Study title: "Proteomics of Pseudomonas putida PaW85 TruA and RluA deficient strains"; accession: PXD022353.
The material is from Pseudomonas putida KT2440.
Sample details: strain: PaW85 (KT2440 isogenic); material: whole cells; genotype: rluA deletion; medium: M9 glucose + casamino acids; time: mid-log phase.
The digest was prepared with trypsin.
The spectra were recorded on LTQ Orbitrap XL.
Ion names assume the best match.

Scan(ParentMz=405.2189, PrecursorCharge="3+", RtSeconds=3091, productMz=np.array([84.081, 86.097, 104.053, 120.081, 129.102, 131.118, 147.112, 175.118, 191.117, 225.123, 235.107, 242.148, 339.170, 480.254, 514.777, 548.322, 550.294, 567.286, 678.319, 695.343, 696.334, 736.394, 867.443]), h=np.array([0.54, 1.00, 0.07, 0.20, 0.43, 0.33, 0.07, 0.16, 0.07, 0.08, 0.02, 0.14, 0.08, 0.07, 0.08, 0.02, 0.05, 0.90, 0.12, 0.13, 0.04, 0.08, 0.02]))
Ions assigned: 147.112 [y1 +K] | 548.322 [y4 +C[+57.0215]LK] | 736.394 [y6 +ST] | 867.443 [y7 +M] | 129.102 [y1-H2O] | 84.081 [imm K-NH3] | 86.097 [imm L/I] | 104.053 [imm M] | 120.081 [imm F]
Proposed peptides:
  KAFMSTC[+57.0215]LKK [0.90]
Error: -0.8 ppm; Share of listed intensity explained: 52%; Source protein: Phosphate starvation-inducible protein, PSIF (PP_4851, Q88DH4); Position in protein: 59-68; Taxon: Pseudomonas putida; Observed mass: 1212.635 Da